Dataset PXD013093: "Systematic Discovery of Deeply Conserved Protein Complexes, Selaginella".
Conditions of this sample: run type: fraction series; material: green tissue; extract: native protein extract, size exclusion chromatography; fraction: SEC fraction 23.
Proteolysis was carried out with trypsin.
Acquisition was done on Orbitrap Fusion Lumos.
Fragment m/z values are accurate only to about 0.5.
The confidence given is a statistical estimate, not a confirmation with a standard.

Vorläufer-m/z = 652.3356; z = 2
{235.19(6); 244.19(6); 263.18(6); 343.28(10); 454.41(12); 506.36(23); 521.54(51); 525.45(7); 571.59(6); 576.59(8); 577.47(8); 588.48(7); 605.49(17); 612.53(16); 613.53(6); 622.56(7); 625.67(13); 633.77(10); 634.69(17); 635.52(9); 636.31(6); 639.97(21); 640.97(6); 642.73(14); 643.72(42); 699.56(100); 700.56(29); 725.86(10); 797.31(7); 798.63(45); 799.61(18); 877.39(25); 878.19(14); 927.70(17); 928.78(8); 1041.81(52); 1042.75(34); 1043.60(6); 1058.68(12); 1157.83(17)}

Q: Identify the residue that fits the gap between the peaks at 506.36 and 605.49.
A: The interval measures 99.13 and matches valine (V), residue mass 99.07.

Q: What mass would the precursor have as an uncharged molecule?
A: 1302.657 Da, from (m/z − 1.00728) × 2.

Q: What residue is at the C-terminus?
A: Lysine (K)

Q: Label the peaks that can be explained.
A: 699.56 (y7); 1041.81 (y10); 521.54 (y10 2+); 798.63 (y8); 643.72 (p-H2O 2+); 1042.75 (y10 13C); 700.56 (y7 13C); 506.36 (b4); 799.61 (y8 13C); 927.70 (y9); 1157.83 (b11); 605.49 (b5); 612.53 (y6); 454.41 (y4); 1058.68 (b10); 577.47 (a5); 928.78 (y9 13C); 588.48 (b5-NH3); 525.45 (y5); 235.19 (a2); 613.53 (y6 13C); 263.18 (b2)

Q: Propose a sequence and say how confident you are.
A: YVNEVSSAAHVK
P(correct): 0.99

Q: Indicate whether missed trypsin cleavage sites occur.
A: No, none.

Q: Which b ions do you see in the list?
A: b2, b4, b5, b10 and b11.